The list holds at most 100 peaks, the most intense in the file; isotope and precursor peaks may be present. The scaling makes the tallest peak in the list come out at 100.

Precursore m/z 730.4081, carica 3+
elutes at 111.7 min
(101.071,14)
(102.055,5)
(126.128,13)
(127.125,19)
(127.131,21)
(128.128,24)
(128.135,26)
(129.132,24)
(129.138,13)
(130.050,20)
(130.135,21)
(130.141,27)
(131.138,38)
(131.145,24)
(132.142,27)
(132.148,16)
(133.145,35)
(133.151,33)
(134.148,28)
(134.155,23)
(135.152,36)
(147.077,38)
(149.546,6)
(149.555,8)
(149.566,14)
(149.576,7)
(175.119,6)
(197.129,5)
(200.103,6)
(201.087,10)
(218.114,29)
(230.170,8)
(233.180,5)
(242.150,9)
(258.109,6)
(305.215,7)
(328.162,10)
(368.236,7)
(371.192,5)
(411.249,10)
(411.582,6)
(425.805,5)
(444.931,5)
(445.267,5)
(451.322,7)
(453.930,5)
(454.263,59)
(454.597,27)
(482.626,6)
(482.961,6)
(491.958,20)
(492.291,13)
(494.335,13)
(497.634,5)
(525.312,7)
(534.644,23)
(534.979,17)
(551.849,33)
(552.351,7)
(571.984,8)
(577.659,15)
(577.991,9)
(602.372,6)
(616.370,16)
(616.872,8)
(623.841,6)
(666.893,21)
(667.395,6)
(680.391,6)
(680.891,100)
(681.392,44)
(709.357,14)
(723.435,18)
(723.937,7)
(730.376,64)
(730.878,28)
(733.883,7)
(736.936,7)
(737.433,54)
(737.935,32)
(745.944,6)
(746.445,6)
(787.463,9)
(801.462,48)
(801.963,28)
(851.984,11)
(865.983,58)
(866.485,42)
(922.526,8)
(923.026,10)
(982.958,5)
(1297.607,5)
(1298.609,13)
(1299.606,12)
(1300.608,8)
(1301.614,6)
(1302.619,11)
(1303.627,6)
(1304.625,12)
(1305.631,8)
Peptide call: [TMTpro]-K[TMTpro]LHDEEIQELQAQ (99%)
Mods: a TMTpro tag on the N-terminus and a TMTpro tag on K1 | Chemical formula: C83[13C]14H159N21[15N]4O31 | Explained intensity: 63% | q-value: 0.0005 | Neutral mass: 2188.202 Da | Termini: one end was not made by the enzyme
Peak annotations:
mz,ion
147.077,y1
218.114,y2
425.805,b2(2+)
494.335,b3(2+)
551.849,b4(2+)
616.370,b5(2+)
680.891,b6(2+)
737.433,b7(2+)
801.462,b8(2+)
865.983,b9(2+)
922.526,b10(2+)
200.103,y2-H2O
201.087,y2-NH3
328.162,y3-H2O
242.150,int(IQ)
258.109,int(QE)
371.192,int(EIQ)
101.071,imm Q
102.055,imm E
305.215,intact tag
126.128,tag reporter
127.125,tag reporter
127.131,tag reporter
128.128,tag reporter
128.135,tag reporter
129.132,tag reporter
129.138,tag reporter
130.135,tag reporter
130.141,tag reporter
131.138,tag reporter
131.145,tag reporter
132.142,tag reporter
132.148,tag reporter
133.145,tag reporter
133.151,tag reporter
134.148,tag reporter
134.155,tag reporter
135.152,tag reporter
552.351,b4(2+) iso1
616.872,b5(2+) iso1
681.392,b6(2+) iso1
737.935,b7(2+) iso1
801.963,b8(2+) iso1
866.485,b9(2+) iso1
923.026,b10(2+) iso1

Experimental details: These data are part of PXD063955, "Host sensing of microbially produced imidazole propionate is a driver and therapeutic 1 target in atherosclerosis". The sample was taken from Mus musculus. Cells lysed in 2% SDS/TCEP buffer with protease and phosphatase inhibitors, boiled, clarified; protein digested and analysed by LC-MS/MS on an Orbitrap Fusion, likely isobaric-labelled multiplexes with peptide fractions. Digested with trypsin. Instrument and fragmentation method: Orbitrap Fusion, HCD.